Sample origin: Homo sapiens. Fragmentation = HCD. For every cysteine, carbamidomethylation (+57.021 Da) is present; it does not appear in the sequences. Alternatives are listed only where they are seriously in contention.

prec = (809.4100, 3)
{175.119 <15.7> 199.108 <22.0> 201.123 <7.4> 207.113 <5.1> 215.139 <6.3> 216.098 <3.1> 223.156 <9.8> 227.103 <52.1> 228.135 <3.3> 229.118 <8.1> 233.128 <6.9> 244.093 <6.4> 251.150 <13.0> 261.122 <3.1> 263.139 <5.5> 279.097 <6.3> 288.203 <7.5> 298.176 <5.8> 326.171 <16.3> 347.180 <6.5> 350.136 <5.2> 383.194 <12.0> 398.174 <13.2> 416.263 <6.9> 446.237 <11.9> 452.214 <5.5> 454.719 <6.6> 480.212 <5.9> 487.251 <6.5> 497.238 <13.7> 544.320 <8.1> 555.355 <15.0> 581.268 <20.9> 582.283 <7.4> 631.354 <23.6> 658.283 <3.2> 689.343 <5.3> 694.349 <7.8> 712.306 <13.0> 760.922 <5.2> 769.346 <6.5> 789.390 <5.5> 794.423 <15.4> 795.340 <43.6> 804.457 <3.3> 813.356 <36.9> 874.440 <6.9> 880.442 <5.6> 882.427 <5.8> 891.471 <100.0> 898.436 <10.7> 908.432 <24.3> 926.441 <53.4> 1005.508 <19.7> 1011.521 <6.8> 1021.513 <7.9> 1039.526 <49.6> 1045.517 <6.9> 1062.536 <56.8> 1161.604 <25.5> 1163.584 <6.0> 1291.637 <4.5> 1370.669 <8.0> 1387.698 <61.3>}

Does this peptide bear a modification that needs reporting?
No reportable modification.

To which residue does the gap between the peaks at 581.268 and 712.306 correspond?
Gap: 131.038 | Match: methionine (M) | Residue mass: 131.040

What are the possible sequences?
- HINTDMTLLPEVGNPYSQQLR: 99%

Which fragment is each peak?
891.471 (y(7)), 1387.698 (y(12)), 1062.536 (y(9)), 926.441 (b(8)), 227.103 (internal PE), 1039.526 (b(9)), 795.340 (b(7)-H2O), 813.356 (b(7)), 1161.604 (y(10)), 908.432 (b(8)-H2O), 631.354 (y(5)), 199.108 (internal PE-CO), 581.268 (b(5)), 1005.508 (y(8)), 326.171 (internal PEV), 175.119 (y(1)), 794.423 (y(6)), 497.238 (internal PEVGN), 398.174 (b(7)-H2O²⁺), 251.150 (b(2)), 712.306 (b(6)), 383.194 (internal PEVG), 446.237 (y(7)²⁺), 898.436 (b(16)²⁺), 223.156 (a(2)), 544.320 (y(4)), 229.118 (internal EV), 1370.669 (y(12)-NH3), 1021.513 (b(9)-H2O), 694.349 (y(12)²⁺), 288.203 (y(2)), 201.123 (internal EV-CO), 233.128 (internal PY-CO), 416.263 (y(3)), 1045.517 (y(9)-NH3), 874.440 (y(7)-NH3), 454.719 (b(8)-H2O²⁺), 347.180 (b(3)-H2O), 215.139 (internal TL), 228.135 (internal IN), 261.122 (internal PY), 216.098 (internal NT)

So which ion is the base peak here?
Ion: y(7). m/z: 891.471. Corresponds to the last 7 residues (PYSQQLR), charge 1+.